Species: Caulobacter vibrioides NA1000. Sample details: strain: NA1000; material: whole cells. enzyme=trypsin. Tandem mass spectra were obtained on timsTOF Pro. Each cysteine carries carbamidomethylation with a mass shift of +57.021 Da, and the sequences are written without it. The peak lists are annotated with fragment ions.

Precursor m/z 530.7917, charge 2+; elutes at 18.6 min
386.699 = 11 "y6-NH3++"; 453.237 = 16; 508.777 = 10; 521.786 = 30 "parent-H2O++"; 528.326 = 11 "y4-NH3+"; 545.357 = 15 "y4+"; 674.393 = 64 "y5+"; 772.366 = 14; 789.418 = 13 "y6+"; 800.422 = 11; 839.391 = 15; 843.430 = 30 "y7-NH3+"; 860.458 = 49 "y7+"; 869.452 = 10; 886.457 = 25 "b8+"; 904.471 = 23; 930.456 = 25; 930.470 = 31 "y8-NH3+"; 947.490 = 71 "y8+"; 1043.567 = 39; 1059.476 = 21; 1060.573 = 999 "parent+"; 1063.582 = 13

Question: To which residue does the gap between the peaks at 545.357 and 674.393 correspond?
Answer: The gap amounts to 129.036; the matching residue is glutamate (E) at residue mass 129.043.

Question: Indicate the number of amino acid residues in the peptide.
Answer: It has 9 residues.

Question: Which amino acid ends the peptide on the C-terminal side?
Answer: It is arginine (R).

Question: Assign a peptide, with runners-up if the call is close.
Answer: LSADETLRR (99%)

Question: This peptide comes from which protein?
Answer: GT1/WbuB-like N-acetyl-L-fucosamine transferase (CCNA_03998, A0A0H3IZA3), residues 382 to 390.

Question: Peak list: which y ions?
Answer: y4, y5, y6, y7 and y8.

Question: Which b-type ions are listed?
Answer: b8.